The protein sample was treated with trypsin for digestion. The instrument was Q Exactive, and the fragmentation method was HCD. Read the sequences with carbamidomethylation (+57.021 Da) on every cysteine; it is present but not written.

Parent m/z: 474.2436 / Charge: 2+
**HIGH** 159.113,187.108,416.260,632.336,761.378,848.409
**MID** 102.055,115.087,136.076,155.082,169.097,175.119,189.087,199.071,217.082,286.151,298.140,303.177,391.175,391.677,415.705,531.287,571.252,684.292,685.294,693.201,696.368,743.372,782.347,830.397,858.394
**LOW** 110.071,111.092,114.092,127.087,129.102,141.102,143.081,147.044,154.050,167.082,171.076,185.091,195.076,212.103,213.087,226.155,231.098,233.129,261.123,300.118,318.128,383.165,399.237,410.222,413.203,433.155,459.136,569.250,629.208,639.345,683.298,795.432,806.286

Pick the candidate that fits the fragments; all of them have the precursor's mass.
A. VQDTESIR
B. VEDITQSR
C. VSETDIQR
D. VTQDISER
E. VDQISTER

VSETDIQR, candidate C. The matched b and y ions number 2 for A, 2 for B, 8 for C, 2 for D and 2 for E.

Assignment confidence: very strong, 99%
Peak labels: 102.055 = imm E; 159.113 = a(2); 169.097 = b(2)-H2O; 175.119 = y(1); 187.108 = b(2); 189.087 = SE-CO internal; 199.071 = SE-H2O internal; 213.087 = ET-H2O internal; 217.082 = SE internal; 231.098 = ET internal; 286.151 = y(2)-NH3; 298.140 = b(3)-H2O; 300.118 = SET-H2O internal; 303.177 = y(2); 318.128 = SET internal; 399.237 = y(3)-NH3; 415.705 = y(7)-H2O^2; 416.260 = y(3); 433.155 = SETD internal; 531.287 = y(4); 632.336 = y(5); 743.372 = y(6)-H2O; 761.378 = y(6); 830.397 = y(7)-H2O; 848.409 = y(7)